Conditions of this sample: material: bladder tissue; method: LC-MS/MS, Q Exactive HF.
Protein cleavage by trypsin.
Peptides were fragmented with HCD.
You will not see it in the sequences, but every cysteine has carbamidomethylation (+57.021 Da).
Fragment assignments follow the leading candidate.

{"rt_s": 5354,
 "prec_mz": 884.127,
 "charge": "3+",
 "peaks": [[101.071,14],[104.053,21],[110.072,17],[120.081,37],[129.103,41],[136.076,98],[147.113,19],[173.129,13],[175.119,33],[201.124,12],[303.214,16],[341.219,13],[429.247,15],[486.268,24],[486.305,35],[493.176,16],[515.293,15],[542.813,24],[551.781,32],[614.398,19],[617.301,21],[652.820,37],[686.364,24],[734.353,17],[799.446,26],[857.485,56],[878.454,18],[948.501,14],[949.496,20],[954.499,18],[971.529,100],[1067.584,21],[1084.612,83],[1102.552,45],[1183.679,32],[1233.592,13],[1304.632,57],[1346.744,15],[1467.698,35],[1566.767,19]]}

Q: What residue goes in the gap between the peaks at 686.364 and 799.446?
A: With a residue mass of 113.084, leucine or isoleucine (L/I) matches the gap of 113.082.

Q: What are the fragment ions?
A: 175.119 -> y1 +R, 486.305 -> y4 +PTI, 614.398 -> y5 +K, 857.485 -> y8 +GGE, 429.247 -> y8²⁺, 971.529 -> y9 +N, 486.268 -> y9²⁺, 1084.612 -> y10 +I, 542.813 -> y10²⁺, 1183.679 -> y11 +V, 1346.744 -> y12 +Y, 686.364 -> b6, 799.446 -> b7 +L, 1102.552 -> b10 +TSD, 551.781 -> b10²⁺, 1233.592 -> b11 +M, 617.301 -> b11²⁺, 1304.632 -> b12 +A, 652.820 -> b12²⁺, 1467.698 -> b13 +Y, 734.353 -> b13²⁺, 1566.767 -> b14 +V, 954.499 -> y9-NH3, 1067.584 -> y10-NH3, 878.454 -> p-NH3³⁺, 104.053 -> immonium M, 120.081 -> immonium F, 136.076 -> immonium Y

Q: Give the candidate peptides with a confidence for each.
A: DRAPFVLTSDMAYVINGGEKPTIR
Est. probability: 99%

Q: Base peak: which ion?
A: You are looking at y9 at m/z 971.529, which corresponds to the last 9 residues (NGGEKPTIR), charge 1+.